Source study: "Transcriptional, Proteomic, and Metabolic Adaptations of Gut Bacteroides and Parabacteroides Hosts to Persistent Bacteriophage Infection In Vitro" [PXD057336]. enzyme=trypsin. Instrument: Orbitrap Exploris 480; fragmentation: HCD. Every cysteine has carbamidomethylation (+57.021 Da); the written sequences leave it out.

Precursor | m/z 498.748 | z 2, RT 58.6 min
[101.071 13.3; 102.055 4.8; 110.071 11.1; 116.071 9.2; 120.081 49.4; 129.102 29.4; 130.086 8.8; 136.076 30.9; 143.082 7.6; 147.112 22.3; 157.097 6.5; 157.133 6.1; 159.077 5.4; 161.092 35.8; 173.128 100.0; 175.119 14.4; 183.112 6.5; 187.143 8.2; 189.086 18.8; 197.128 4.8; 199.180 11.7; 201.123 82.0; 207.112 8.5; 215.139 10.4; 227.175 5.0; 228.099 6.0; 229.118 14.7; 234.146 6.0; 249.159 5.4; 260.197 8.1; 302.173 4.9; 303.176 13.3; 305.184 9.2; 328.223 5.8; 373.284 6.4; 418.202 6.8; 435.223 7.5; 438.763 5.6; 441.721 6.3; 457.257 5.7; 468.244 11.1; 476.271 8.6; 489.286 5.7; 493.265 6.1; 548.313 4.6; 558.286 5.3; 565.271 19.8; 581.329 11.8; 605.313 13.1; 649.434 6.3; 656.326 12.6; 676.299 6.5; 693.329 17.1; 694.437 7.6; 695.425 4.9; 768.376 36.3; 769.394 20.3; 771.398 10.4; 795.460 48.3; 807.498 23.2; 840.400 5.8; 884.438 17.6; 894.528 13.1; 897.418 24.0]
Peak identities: 175.119 = y1 | 303.176 = y3 | 418.202 = y4 | 565.271 = y5 | 693.329 = y6 | 840.400 = y7 | 897.418 = y8 | 157.097 = b2 | 129.102 = a2 | 101.071 = imm Q | 120.081 = imm F
Suggested sequence: VGFQFN[Deamidated]GAR (good)
Molecular formula: C45H65N13O13
Bonds covered: 7 of 8
Observed mass: 995.481 Da
Stretches of unproven order: G7-A8